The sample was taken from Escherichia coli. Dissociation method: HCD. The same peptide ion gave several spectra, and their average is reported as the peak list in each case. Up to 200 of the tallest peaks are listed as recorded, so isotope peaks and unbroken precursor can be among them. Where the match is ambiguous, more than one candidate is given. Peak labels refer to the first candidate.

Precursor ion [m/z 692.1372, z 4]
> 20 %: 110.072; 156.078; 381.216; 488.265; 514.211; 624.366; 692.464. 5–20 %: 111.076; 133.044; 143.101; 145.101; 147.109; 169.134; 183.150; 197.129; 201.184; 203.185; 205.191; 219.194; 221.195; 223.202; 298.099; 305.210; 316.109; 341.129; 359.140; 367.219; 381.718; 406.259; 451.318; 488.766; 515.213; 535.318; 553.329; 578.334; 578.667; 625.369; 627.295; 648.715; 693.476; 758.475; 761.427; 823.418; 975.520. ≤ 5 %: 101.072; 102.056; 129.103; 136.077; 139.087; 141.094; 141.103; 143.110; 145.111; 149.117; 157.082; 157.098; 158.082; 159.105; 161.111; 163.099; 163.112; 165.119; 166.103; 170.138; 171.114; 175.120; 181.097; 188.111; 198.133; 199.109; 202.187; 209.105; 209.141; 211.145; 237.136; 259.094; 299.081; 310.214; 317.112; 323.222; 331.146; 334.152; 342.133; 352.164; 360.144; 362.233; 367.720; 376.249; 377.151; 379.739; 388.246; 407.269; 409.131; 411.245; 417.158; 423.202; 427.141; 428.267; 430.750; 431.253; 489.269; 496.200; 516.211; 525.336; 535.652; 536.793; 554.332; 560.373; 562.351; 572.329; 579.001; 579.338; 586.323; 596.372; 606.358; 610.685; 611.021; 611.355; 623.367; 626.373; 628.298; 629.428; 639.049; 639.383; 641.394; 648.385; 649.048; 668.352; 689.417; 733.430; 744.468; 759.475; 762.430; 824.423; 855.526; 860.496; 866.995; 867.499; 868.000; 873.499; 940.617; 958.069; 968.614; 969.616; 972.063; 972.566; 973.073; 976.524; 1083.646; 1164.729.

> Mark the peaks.
156.078: y_1 +H
316.109: y_2 +C(cam)
417.158: y_3 +T
514.211: y_4 +P
627.295: y_5 +I
823.418: y_7 +PV
406.259: b_1 +(itraq8)-T
553.329: b_2 +F
624.366: b_3 +A
761.427: b_4 +H
381.216: b_4^2+
860.496: b_5 +V
430.750: b_5^2+
975.520: b_6 +D
488.265: b_6^2+
536.793: b_7^2+ +P
586.323: b_8^2+ +V
535.318: b_9^3+ +K(itraq8)
866.995: b_10^2+ +E
578.334: b_10^3+
610.685: b_11^3+ +P
972.063: b_12^2+ +I
648.385: b_12^3+
298.099: y_2-18
496.200: y_4-18
606.358: b_3-18
525.336: a_2
596.372: a_3
733.430: a_4
169.134: int(PV-28)
171.114: int(PT-28)
181.097: int(PT-18)
183.150: int(PI-28)
197.129: int(PV)
199.109: int(PT)
209.105: int(AH)
209.141: int(HV-28)
211.145: int(PI)
237.136: int(HV)
310.214: int(IPV)
341.129: int(PTC(cam)-18)
352.164: int(HVD)
359.140: int(PTC(cam))
407.269: int(PIPV)
423.202: int(AHVD)
562.351: int(K(itraq8)E)
629.428: int(PVK(itraq8))
668.352: int(PVIPTC(cam))
744.468: int(DPVK(itraq8))
758.475: int(PVK(itraq8)E)
855.526: int(PVK(itraq8)EP)
968.614: int(PVK(itraq8)EPI)
102.056: imm E
110.072: imm H
133.044: imm C(cam)
305.210: cleaved tag
111.076: imm H 13C
157.082: y_1 13C
170.138: int(PV-28) 13C
198.133: int(PV) 13C
317.112: y_2 13C
342.133: int(PTC(cam)-18) 13C
360.144: int(PTC(cam)) 13C
381.718: b_4^2+ 13C
431.253: b_5^2+ 13C
488.766: b_6^2+ 13C
489.269: b_6^2+ 13C2
515.213: y_4 13C
516.211: y_4 13C2
535.652: b_9^3+ 13C
554.332: b_2 13C
578.667: b_10^3+ 13C
579.001: b_10^3+ 13C2
579.338: b_10^3+ 13C3
611.021: b_11^3+ 13C
611.355: b_11^3+ 13C2
625.369: b_3 13C
626.373: b_3 13C2
628.298: y_5 13C
648.715: b_12^3+ 13C
649.048: b_12^3+ 13C2
759.475: int(PVK(itraq8)E) 13C
762.430: b_4 13C
824.423: y_7 13C
867.499: b_10^2+ 13C
868.000: b_10^2+ 13C2
969.616: int(PVK(itraq8)EPI) 13C
972.566: b_12^2+ 13C
973.073: b_12^2+ 13C2
976.524: b_6 13C

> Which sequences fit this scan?
(itraq8)-TFAHVDPVK(itraq8)EPIPVIPTC(cam)H (99%)

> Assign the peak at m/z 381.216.
What appears at m/z 381.216 is b_4^2+, namely the first 4 residues (TFAH), charge 2+.

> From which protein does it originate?
Succinate dehydrogenase flavoprotein subunit (sdhA, P0AC41), residues 336 to 354.

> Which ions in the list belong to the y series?
y1, y2, y3, y4, y5 and y7.